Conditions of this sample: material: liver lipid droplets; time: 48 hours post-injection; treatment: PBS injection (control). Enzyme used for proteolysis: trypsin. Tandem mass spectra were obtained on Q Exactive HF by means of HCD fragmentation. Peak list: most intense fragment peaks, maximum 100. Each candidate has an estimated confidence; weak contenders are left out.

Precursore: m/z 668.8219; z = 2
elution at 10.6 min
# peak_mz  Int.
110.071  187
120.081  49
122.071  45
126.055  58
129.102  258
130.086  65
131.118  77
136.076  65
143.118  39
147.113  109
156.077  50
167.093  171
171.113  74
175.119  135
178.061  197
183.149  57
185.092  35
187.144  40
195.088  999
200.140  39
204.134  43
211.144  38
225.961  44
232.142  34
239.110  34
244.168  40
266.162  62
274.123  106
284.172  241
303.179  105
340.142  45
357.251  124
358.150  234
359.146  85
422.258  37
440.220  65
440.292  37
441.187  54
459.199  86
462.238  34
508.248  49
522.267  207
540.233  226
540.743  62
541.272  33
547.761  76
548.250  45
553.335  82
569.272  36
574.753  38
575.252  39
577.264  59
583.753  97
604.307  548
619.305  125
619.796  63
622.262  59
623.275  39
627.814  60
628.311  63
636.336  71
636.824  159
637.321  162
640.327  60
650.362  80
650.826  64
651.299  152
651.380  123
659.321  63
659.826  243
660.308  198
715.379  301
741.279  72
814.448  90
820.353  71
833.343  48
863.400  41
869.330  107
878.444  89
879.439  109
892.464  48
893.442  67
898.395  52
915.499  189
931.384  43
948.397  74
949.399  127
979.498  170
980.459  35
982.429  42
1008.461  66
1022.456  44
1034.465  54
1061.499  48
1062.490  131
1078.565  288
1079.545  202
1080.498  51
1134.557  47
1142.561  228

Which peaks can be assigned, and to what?
imm. H (110.071) | y1-H2O (129.102) | y1-NH3 (130.086) | imm. Y (136.076) | y1 (147.113) | a2 (167.093) | b2 (195.088) | b3-H2O (340.142) | y3 (357.251) | b3 (358.150) | b4-H2O (441.187) | b4 (459.199) | int. PNM[Oxidation]PL (569.272) | b5 (622.262) | p-CH4SO^2 (636.824) | p-CH4SO^2 isotope (637.321) | y6-CH4SO (651.380) | p-H2O^2 (659.826) | p-NH3^2 (660.308) | y6 (715.379) | y7-CH4SO (814.448) | y7 (878.444) | y8-CH4SO (915.499) | y8 (979.498) | y9 (1142.561)

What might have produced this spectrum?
{"GHYTYPNM[Oxidation]PLK": "98%"}